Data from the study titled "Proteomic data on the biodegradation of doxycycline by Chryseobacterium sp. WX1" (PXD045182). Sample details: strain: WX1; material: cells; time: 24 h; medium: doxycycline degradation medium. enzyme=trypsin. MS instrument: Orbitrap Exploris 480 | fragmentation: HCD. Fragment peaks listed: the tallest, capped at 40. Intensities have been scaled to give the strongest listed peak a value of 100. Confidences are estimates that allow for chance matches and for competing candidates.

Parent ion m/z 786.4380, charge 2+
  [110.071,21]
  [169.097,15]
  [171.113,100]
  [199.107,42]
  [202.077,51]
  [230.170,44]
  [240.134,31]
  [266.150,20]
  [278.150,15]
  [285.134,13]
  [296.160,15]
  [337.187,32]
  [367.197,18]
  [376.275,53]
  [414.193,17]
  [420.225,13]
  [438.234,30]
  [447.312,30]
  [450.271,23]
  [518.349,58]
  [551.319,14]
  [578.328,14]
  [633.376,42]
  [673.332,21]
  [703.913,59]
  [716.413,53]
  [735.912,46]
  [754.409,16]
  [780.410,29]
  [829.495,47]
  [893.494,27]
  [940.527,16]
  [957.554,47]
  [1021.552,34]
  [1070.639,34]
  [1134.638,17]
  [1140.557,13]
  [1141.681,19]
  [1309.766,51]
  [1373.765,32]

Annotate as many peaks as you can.
- y1 +K(+229.16), 376.275
- y2 +A, 447.312
- y3 +A, 518.349
- y4 +D, 633.376
- y5 +M(+15.99), 780.410
- y6 +L, 893.494
- y7 +Q, 1021.552
- y8 +I, 1134.638
- y11 +PAA, 1373.765
- y12^2+ +P, 735.912
- b2 +TP, 199.107
- b3 +P, 296.160
- b4 +A, 367.197
- b5 +A, 438.234
- b6 +I, 551.319
- y5-CH4SO, 716.413
- y6-CH4SO, 829.495
- y7-CH4SO, 957.554
- y8-CH4SO, 1070.639
- y9-CH4SO, 1141.681
- y11-CH4SO, 1309.766
- y12-CH4SO^2+, 703.913
- b3-H2O, 278.150
- b5-H2O, 420.225
- a2, 171.113
- int. PA, 169.097
- int. PAA, 240.134
- int. PPA, 266.150
- int. PPAA, 337.187
- int. PPAAI, 450.271
- int. PPAAIQ, 578.328
- intact tag, 230.170

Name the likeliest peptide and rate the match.
TPPAAIQLM(+15.99)DAAK(+229.16) (high)

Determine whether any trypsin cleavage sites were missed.
Count: 0.